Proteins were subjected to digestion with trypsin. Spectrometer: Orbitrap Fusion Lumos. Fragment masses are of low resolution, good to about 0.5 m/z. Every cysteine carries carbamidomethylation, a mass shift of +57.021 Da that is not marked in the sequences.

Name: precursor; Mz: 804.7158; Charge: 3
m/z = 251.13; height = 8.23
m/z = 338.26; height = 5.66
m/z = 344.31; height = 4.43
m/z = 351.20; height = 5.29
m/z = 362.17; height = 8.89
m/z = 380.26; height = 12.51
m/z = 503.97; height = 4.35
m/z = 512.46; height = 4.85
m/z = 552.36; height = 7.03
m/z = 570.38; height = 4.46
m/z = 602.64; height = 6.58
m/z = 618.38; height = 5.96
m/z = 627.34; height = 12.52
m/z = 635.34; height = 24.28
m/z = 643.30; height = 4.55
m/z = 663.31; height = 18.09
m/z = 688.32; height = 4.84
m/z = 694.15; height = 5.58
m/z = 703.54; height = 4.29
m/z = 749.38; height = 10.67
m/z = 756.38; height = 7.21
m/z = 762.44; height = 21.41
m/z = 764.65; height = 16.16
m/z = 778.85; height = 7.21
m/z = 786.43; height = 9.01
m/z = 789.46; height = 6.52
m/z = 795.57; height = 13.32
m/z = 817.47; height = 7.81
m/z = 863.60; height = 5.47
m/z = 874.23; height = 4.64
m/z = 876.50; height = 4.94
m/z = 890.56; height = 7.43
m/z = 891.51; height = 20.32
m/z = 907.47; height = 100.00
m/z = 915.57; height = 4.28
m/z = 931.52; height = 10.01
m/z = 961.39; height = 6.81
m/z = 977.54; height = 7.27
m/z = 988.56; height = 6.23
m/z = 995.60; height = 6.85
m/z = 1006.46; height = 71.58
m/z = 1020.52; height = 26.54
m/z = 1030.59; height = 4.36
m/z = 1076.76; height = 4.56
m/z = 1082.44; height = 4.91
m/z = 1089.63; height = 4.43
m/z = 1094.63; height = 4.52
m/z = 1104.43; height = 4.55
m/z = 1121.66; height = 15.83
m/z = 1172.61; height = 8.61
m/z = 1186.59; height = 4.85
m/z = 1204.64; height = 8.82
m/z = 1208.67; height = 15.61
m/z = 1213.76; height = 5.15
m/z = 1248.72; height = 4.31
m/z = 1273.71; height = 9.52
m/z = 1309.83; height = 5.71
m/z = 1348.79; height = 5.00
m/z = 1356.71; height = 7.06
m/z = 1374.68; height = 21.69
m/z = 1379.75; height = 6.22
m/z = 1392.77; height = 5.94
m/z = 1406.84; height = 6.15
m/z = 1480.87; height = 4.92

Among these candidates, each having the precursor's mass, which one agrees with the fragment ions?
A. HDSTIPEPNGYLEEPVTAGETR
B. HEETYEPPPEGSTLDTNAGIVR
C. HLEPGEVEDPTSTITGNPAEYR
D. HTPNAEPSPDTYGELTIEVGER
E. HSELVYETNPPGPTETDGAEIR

Which one? C, HLEPGEVEDPTSTITGNPAEYR. The b and y ion matches total 0 for A, 3 for B, 21 for C, 3 for D and 3 for E.

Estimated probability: 0.99
Fragment assignments: 251.13 b2, 338.26 y2, 362.17 b3-H2O, 380.26 b3, 618.38 y5-NH3, 635.34 y5, 663.31 b6, 749.38 y6, 762.44 b7, 789.46 y7-NH3, 891.51 b8, 907.47 y8, 988.56 b9-H2O, 1006.46 b9, 1020.52 y9, 1121.66 y10, 1186.59 b11-H2O, 1204.64 b11, 1208.67 y11, 1374.68 b13-H2O, 1392.77 b13, 1406.84 y13